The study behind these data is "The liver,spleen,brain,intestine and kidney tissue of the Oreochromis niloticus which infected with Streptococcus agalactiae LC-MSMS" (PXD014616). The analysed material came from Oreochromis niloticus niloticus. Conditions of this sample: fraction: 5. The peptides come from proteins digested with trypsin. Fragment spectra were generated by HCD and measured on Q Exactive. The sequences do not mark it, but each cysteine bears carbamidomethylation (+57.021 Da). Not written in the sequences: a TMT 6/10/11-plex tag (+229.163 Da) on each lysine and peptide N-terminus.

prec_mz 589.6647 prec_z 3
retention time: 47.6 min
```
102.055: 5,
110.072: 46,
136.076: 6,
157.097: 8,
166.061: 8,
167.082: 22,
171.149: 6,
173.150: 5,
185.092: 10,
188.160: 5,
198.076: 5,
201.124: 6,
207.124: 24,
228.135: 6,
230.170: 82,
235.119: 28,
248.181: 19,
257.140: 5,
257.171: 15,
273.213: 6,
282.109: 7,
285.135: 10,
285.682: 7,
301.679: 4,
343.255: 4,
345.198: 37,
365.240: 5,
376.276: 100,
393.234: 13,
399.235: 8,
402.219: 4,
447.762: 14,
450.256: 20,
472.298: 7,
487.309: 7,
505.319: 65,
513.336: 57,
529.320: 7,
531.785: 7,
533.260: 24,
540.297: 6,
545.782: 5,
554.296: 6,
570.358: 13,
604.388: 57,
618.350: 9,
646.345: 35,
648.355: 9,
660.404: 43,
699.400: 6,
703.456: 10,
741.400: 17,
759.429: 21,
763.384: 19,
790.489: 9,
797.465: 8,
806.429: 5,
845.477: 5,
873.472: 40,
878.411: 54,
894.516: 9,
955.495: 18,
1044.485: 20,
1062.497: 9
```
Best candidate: N[+0.9840]GMILNPHFHK
Reliability: 0.99
Other candidates: none in contention
Monoisotopic mass: 1765.9703 Da; Precursor error: +1.1 ppm; Matched intensity: 55%; Bond coverage: 10 of 10; Protein match: 60S ribosomal protein L13 (RPL13, I3JF29); Protein's organism: Oreochromis niloticus; Observed mass: 1765.972 Da; Order taken from the database: none
Labelled peaks: y1 = 376.276, tag ion = 230.170, y2 = 513.336, Imm-H = 110.072, y3 = 660.404, b6 = 873.472, b1 = 345.198, b4 = 646.345, PH internal = 235.119, PH-CO internal = 207.124, b3 = 533.260, b5 = 759.429, y2++ = 257.171, y5++ = 447.762, HF internal = 285.135, y5 = 894.516, a4 = 618.350, y4 = 797.465, y4++ = 399.235, b8++ = 554.296, LN internal = 228.135, b8-NH3++ = 545.782, a6 = 845.477, HF-CO internal = 257.140, b2 = 402.219